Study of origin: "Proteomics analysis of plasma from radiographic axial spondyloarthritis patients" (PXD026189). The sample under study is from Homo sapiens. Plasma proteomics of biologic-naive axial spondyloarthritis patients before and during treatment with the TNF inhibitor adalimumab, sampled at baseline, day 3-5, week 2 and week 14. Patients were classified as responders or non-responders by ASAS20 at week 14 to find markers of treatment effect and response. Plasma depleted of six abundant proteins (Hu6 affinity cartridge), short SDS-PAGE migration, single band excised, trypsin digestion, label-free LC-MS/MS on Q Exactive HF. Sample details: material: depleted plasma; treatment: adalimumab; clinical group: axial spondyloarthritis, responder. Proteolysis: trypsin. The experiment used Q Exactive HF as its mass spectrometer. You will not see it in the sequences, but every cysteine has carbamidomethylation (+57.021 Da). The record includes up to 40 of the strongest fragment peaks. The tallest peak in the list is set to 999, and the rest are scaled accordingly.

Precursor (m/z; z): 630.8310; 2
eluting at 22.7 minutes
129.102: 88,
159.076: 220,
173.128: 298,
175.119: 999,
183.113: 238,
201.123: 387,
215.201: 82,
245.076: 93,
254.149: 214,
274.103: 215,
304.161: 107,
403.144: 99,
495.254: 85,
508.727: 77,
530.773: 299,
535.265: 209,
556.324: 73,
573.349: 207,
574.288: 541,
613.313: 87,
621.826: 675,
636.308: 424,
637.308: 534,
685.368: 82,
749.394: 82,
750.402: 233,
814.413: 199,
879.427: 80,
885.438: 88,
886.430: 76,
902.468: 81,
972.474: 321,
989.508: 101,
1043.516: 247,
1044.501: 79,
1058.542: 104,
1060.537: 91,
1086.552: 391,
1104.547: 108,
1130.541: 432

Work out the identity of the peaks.
internal SA 159.08, a2 173.13, y1 175.12, b2-H2O 183.11, b2 201.12, b3-H2O 254.15, y2 304.16, y8²⁺ 495.25, y9²⁺ 530.77, b10-NH3²⁺ 535.27, y4-NH3 556.32, y4 573.35, y10²⁺ 574.29, precursor-H2O²⁺ 621.83, y5-NH3 685.37, y7-NH3 885.44, y7 902.47, y8-NH3 972.47, y8 989.51, y9-NH3 1043.52, a10 1058.54, y9 1060.54, b10 1086.55, y10-NH3 1130.54

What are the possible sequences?
ISASAEELRQ(+0.98)R
Estimated confidence: very high

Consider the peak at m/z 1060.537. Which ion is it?
The peak at m/z 1060.537 comes from y9, that is, the last 9 residues (ASAEELRQR), charge 1+.